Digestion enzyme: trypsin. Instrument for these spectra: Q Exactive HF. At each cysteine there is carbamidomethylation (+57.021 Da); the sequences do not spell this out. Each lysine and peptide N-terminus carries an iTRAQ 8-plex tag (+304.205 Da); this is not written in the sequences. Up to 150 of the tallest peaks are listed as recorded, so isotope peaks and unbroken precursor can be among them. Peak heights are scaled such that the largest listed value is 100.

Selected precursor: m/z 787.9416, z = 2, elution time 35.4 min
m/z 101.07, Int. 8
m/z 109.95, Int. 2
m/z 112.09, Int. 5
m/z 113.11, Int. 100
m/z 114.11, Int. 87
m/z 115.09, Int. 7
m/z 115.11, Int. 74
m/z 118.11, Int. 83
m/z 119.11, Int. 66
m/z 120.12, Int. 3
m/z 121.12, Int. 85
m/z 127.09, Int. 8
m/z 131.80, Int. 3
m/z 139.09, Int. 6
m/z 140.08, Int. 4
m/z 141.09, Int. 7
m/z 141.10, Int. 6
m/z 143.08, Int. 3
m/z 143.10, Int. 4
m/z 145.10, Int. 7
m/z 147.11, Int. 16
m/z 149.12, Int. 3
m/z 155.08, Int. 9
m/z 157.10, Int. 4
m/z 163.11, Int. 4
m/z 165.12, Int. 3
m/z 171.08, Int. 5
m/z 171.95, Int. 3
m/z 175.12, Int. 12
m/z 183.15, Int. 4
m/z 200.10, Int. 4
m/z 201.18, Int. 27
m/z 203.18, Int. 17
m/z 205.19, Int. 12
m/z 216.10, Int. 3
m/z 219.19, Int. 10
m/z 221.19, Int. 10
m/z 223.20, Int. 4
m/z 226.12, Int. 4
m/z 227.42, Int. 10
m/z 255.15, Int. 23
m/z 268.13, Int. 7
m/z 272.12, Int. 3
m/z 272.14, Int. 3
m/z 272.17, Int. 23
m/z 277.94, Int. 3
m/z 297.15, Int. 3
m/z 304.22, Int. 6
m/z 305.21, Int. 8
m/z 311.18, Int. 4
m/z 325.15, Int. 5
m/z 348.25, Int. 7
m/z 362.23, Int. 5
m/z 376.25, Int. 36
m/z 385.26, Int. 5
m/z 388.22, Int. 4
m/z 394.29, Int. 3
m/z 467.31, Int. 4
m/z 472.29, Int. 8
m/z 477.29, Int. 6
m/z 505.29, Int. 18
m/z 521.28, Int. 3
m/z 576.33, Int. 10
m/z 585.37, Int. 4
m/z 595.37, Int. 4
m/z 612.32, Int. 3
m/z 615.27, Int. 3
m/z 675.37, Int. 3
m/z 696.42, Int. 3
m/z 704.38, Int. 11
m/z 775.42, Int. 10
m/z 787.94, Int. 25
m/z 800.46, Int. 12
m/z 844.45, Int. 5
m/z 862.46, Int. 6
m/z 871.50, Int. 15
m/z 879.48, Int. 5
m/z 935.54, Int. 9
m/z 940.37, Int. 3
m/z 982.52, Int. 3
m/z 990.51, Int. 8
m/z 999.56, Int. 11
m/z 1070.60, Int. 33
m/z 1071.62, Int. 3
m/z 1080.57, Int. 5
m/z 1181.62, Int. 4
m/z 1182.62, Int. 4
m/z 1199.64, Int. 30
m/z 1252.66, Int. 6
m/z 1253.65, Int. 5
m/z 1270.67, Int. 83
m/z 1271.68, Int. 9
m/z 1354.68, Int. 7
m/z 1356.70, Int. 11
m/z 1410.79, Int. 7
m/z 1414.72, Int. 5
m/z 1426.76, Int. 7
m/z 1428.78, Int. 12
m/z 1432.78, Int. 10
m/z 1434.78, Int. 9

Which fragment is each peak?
[(101.07, "imm(Q)"), (112.09, "imm(R-NH3)"), (113.11, "tag reporter"), (114.11, "tag reporter"), (115.11, "tag reporter"), (118.11, "tag reporter"), (119.11, "tag reporter"), (120.12, "tag reporter"), (121.12, "tag reporter"), (175.12, "y1"), (255.15, "y2-NH3"), (272.17, "y2"), (348.25, "a1"), (376.25, "b1"), (385.26, "y3"), (472.29, "y4"), (477.29, "a2"), (505.29, "b2"), (576.33, "b3"), (585.37, "y5"), (704.38, "b4"), (775.42, "b5"), (787.94, "precursor++"), (800.46, "y7"), (844.45, "b6-H2O"), (862.46, "b6"), (871.50, "y8"), (982.52, "y9-NH3"), (990.51, "b7"), (999.56, "y9"), (1070.60, "y10"), (1181.62, "y11-H2O"), (1182.62, "y11-NH3"), (1199.64, "y11")]

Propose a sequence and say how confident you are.
AEAQASQISLPR
Est. probability: 99%
Close rivals: -